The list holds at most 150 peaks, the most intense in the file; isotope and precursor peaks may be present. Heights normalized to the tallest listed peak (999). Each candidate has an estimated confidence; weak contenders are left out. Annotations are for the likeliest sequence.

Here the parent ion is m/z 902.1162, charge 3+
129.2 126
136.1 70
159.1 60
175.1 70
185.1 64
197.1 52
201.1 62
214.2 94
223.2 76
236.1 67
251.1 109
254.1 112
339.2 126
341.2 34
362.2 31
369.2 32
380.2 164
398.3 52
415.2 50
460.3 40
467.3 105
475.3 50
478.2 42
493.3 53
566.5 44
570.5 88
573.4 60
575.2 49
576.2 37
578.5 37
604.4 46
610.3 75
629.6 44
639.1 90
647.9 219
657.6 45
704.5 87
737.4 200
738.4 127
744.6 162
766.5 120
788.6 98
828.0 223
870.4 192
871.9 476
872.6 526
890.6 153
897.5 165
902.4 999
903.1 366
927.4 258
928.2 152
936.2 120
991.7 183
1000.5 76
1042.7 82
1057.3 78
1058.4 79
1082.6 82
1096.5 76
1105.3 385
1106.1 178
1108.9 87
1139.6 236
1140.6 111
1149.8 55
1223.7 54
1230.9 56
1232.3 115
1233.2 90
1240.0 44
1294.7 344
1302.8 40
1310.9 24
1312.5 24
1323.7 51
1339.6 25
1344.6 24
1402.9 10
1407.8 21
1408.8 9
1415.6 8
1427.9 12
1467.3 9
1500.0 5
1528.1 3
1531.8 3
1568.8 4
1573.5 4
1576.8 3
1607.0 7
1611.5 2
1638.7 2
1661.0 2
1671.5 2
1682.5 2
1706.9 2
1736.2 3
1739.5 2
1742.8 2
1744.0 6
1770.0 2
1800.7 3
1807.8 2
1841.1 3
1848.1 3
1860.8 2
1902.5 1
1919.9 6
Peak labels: y17^2 = 871.9, y21^2 = 1105.3, y18-18^2 or y18-17^2 = 927.4, y11 = 1139.6, y21^3 = 737.4, y8 = 870.4, y14^2 = 744.6, y7-17 or y22^3 = 766.5, y18^2 = 936.2, y11+i = 1140.6, y12^2 = 639.1, y11^2 = 570.5, y10 = 1042.7, y19^2 = 1000.5, y1 = 175.1, y5 = 573.4, y9^2 = 493.3, a2 = 197.1, b6-18 = 575.2, b5-18 = 478.2
Best hit: [Gln->pyro-Glu]-QIPSSPLQQPASPNHPGDSPLPTEAR (0.90)
Modifications: cyclisation to pyroglutamate on the N-terminus | Formula: C117H182N34O40 | Theoretical neutral mass: 2703.3253 Da | Bond coverage: 12 of 25 | Protein: Supervillin (Svil, Q8K4L3) | Order not fixed by the main ion series: Q1-S5, P6-L7, P10-S12, P13-N14, S19-L21, P22-A25

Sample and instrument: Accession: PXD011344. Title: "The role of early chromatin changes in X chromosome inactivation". Organism(s): Mus musculus. Conditions of this sample: strain: TX1072 female embryonic stem cell line or derived clone; material: embryonic stem cell nuclear extract; extract: anti-FLAG immunoprecipitation, on-bead digest. Digest: trypsin. Tandem mass spectra were obtained on Orbitrap Fusion by means of HCD fragmentation. Fragments were measured at unit resolution, so match them within 0.5 m/z.